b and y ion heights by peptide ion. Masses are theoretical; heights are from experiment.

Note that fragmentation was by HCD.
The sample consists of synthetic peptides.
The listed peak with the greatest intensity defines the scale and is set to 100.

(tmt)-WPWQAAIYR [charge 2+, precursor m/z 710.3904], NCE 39
175.119   24 = y1
338.182   5 = y2
416.250   54 = b1
451.266   3 = y3
502.769   3 = y8^2
513.302   1 = b2
522.303   4 = y4
593.341   8 = y5
699.382   6 = b3
721.399   8 = y6
827.440   6 = b4
898.477   8 = b5
907.478   9 = y7
969.514   14 = b6
1004.531   100 = y8
1082.599   6 = b7

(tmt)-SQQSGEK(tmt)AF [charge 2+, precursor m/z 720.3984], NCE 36
317.202   52 = b1
445.261   58 = b2
573.319   66 = b3
594.381   70 = y3
602.340   88 = b7^2
637.859   95 = b8^2
660.351   29 = b4
717.373   26 = b5
723.424   21 = y4
780.445   59 = y5
846.415   100 = b6
867.477   100 = y6
995.536   68 = y7
1123.594   39 = y8

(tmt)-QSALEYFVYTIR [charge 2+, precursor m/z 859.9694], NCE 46
175.119   67 = y1
288.203   14 = y2
358.229   46 = b1
389.251   8 = y3
445.261   40 = b2
516.298   53 = b3
552.314   8 = y4
629.382   44 = b4
651.382   4 = y5
758.425   100 = b5
798.451   4 = y6
921.488   38 = b6
961.514   7 = y7
1068.556   9 = b7
1090.557   2 = y8
1167.625   1 = b8
1203.641   2 = y9
1361.710   2 = y11

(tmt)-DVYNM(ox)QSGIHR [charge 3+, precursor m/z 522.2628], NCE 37
156.593   3 = y2^2
175.119   82 = y1
285.161   5 = y5^2
312.178   24 = y2
345.197   41 = b1
425.262   10 = y3
444.266   90 = b2
482.283   57 = y4
569.315   100 = y5
607.329   86 = b3
697.374   39 = y6
721.372   93 = b4
868.407   10 = b5

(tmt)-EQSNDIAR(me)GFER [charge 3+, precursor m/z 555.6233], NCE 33
175.119   35 = y1
304.162   1 = y2
359.213   7 = b1
375.206   2 = y6^2
431.748   100 = y7^2
451.230   1 = y3
487.271   5 = b2
489.262   2 = y8^2
508.251   13 = y4
546.283   2 = y9^2
574.303   3 = b3
579.309   3 = b8^2
589.799   2 = y10^2
607.820   1 = b9^2
653.829   5 = y11^2
681.354   3 = b10^2
688.346   2 = b4
745.875   21 = b11^2
803.373   28 = b5
916.457   1 = b6